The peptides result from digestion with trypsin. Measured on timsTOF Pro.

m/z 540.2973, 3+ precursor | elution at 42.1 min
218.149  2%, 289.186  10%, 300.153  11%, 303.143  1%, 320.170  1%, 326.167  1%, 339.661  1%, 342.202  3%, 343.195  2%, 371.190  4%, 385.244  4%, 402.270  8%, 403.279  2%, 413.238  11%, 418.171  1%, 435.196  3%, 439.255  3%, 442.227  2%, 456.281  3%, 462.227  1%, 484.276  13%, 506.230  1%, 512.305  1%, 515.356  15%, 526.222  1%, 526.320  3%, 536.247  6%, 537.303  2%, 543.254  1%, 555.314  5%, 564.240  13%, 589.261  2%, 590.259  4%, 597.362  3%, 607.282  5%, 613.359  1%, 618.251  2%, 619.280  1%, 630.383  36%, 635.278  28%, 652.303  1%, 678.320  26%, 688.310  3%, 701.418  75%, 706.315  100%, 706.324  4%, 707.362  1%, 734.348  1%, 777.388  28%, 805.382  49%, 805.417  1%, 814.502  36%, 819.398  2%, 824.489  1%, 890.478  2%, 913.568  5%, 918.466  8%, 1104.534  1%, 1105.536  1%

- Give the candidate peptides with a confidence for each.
  YRDEAAVIADLLAAK (confidence 0.99)

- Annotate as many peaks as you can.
  y2 218.149, y3 289.186, y4 402.270, y5 515.356, y6 630.383, y7 701.418, y8 814.502, y9 913.568, b2 320.170, b3 435.196, b4 564.240, b5 635.278, b6 706.315, b7 805.382, b8 918.466, b10 1104.534, y4-NH3 385.244, y6-NH3 613.359, b2-NH3 303.143, b3-NH3 418.171, b5-NH3 618.251, b6-H2O 688.310, a4 536.247, a5 607.282, a6 678.320, a7 777.388, IAD internal 300.153, DLL internal 342.202, EAAV internal 371.190, IADL internal 413.238, b10 M+1 1105.536

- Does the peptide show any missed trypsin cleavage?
  It contains 1, located after R2.